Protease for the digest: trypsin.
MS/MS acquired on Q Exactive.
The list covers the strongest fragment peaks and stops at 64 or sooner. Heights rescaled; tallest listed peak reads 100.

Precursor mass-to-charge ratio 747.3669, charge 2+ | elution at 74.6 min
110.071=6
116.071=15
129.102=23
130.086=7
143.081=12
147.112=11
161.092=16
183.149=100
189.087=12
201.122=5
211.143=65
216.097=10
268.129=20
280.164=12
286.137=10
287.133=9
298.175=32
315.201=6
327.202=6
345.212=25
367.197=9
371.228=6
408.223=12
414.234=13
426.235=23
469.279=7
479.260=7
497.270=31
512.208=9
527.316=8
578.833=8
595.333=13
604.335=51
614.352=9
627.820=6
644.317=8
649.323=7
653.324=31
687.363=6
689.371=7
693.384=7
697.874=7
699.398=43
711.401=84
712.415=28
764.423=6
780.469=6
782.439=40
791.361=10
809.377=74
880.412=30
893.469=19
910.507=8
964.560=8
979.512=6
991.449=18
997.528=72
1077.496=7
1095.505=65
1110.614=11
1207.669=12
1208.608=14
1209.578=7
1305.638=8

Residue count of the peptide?
Residue count: 14.

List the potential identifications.
STPLSQAPSLS(ph)PTK
Estimated confidence: almost certain, 99%
Other candidates: nothing close

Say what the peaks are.
mz,ion
129.102,y1-H2O
130.086,y1-NH3
147.112,y1
161.092,a2
183.149,int(PL-CO)
189.087,b2
201.122,int(LS)
211.143,int(PL)
216.097,int(SQ)
268.129,b3-H2O
280.164,int(PLS-H2O)
286.137,b3
287.133,int(SQA)
298.175,int(PLS)
327.202,y3-H2O
345.212,y3
414.234,y4-H3PO4
426.235,int(PLSQ)
497.270,int(PLSQA)
512.208,y4
527.316,y5-H3PO4
604.335,y12-H3PO4++
614.352,y6-H3PO4
644.317,y12-H2O++
653.324,y12++
711.401,y7-H3PO4
782.439,y8-H3PO4
791.361,y7-H2O
809.377,y7
880.412,y8
991.449,y9-NH3
997.528,y10-H3PO4
1077.496,y10-H2O
1095.505,y10
1110.614,y11-H3PO4
1207.669,y12-H3PO4
1305.638,y12

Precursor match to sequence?
Error in ppm: +1.2 (calculated m/z 747.3660).

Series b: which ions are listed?
b2 and b3.